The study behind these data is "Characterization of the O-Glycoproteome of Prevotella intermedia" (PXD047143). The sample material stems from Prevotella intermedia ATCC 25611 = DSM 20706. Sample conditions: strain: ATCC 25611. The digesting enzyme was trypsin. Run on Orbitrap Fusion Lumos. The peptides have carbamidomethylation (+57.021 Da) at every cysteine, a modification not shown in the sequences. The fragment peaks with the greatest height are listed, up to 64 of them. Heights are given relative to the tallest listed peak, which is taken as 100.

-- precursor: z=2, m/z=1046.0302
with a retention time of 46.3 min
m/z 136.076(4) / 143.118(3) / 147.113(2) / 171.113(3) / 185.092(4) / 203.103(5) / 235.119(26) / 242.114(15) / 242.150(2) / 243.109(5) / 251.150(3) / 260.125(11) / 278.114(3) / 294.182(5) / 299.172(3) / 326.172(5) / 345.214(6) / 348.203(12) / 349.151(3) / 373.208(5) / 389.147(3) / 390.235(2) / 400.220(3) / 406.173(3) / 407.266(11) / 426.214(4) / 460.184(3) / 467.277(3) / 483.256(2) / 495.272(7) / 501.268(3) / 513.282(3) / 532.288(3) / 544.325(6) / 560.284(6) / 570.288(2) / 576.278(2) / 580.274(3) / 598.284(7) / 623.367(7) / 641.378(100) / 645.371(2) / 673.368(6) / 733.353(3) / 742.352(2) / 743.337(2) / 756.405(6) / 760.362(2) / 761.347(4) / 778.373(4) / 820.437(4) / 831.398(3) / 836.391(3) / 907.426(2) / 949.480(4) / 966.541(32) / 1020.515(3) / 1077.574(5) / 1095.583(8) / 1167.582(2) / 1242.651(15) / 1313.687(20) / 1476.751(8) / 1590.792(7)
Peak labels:
m/z 147.113: y1 +K
m/z 294.182: y2 +F
m/z 407.266: y3 +L
m/z 544.325: y4 +H
m/z 641.378: y5 +P
m/z 756.405: y6 +D
m/z 966.541: y8 +PI
m/z 1095.583: y9 +E
m/z 1242.651: y10 +F
m/z 1313.687: y11 +A
m/z 1476.751: y12 +Y
m/z 1590.792: y13 +N
m/z 203.103: b2 +TT
m/z 260.125: b3 +G
m/z 373.208: b4 +L
m/z 501.268: b5 +Q
m/z 778.373: b7 +NY
m/z 390.235: y3-17
m/z 1077.574: y9-18
m/z 185.092: b2-18
m/z 242.114: b3-18
m/z 483.256: b5-18
m/z 598.284: b6-17
m/z 760.362: b7-18
m/z 761.347: b7-17
m/z 831.398: b8-18
m/z 345.214: a4
m/z 143.118: internal GL-28
m/z 171.113: internal GL
m/z 235.119: internal PH
m/z 242.150: internal LQ
m/z 243.109: internal QN
m/z 251.150: internal HL
m/z 278.114: internal NY
m/z 299.172: internal GLQ
m/z 326.172: internal PID
m/z 348.203: internal PHL
m/z 349.151: internal NYA
m/z 400.220: internal TGLQ
m/z 406.173: internal QNY
m/z 495.272: internal PHLF
m/z 560.284: internal PIDPH
m/z 673.368: internal PIDPHL
m/z 136.076: immonium Y
Rank 1: TTGLQNYAFEPIDPHLFK - 99%
Chemical formula: C98H143N23O28
Theoretical neutral mass: 2090.0473 Da
Precursor error: -0.7 ppm
Bond coverage: 15 of 17
Neutral mass: 2090.046 Da